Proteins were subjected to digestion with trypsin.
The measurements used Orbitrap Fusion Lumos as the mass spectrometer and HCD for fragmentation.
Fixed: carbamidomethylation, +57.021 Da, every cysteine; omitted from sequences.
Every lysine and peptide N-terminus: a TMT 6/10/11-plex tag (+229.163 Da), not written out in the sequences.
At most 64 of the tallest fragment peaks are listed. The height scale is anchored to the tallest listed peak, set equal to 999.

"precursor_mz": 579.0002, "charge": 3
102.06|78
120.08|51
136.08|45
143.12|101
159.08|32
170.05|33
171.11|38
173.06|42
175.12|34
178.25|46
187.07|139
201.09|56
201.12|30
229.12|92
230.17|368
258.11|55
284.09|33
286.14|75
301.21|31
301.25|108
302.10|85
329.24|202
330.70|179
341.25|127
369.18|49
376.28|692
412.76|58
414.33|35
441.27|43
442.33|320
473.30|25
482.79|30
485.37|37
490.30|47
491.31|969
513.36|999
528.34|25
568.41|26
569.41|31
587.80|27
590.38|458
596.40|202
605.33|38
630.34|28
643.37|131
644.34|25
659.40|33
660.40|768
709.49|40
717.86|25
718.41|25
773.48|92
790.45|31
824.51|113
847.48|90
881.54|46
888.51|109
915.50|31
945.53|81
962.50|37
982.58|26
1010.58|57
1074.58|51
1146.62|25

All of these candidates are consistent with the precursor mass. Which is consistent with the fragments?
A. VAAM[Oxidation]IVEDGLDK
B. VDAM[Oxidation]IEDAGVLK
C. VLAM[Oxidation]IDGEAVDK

Answer: C
Totals of matched b and y ions: 4 for A, 2 for B and 14 for C.

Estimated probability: 99%
Peaks accounted for: y1 (376.28), y2 (491.31), y3 (590.38), y5 (790.45), y6 (847.48), y7 (962.50), b1 (329.24), b2 (442.33), b3 (513.36), b4 (660.40), b5 (773.48), b6 (888.51), b7 (945.53), b8 (1074.58), y2-H2O (473.30), b4-CH4SO (596.40), b5-CH4SO (709.49), b6-CH4SO (824.51), b7-CH4SO (881.54), b8-CH4SO (1010.58), a1 (301.25), a2 (414.33), a3 (485.37), int(AV-CO) (143.12), int(GE-CO) (159.08), int(AV) (171.11), int(DG) (173.06), int(GE) (187.07), int(EA) (201.09), int(ID-CO) (201.12), int(ID) (229.12), int(GEA) (258.11), int(DGE-H2O) (284.09), int(IDG) (286.14), int(DGE) (302.10), imm. E (102.06), cleaved tag (230.17)